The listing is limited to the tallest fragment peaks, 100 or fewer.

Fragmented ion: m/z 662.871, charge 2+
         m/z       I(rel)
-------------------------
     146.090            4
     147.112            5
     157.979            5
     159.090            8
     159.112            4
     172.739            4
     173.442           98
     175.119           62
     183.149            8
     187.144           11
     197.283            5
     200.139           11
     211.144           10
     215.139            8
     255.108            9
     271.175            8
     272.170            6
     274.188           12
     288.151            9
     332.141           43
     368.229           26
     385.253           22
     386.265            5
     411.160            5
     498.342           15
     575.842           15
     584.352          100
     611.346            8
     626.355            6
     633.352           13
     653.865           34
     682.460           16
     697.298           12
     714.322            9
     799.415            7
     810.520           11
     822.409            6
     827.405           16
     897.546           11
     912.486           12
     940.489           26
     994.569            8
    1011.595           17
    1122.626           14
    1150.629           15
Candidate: [Acetyl]-DRNSQAILPLR
Reliability: 80%
Could also be: anything else (20%)
Fragment assignments: 175.119 y1 +R | 385.253 y3 +PL | 498.342 y4 +L | 682.460 y6 +AI | 810.520 y7 +Q | 897.546 y8 +S | 1011.595 y9 +N | 584.352 y10^2 +R | 714.322 b6 | 827.405 b7 +I | 940.489 b8 +L | 1150.629 b10 +PL | 271.175 y2-NH3 | 368.229 y3-NH3 | 994.569 y9-NH3 | 575.842 y10-NH3^2 | 411.160 b3-NH3 | 697.298 b6-NH3 | 912.486 a8 | 1122.626 a10 | 653.865 precursor-H2O^2 | 183.149 LP-CO internal | 211.144 LP internal

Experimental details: The sample is from Clostridioides difficile 630. Sample details: strain: 630; material: cell lysate; extract: RNA-bait pull-down eluate (streptavidin beads). The protease used was trypsin. Fragmentation: HCD; instrument: Orbitrap Fusion.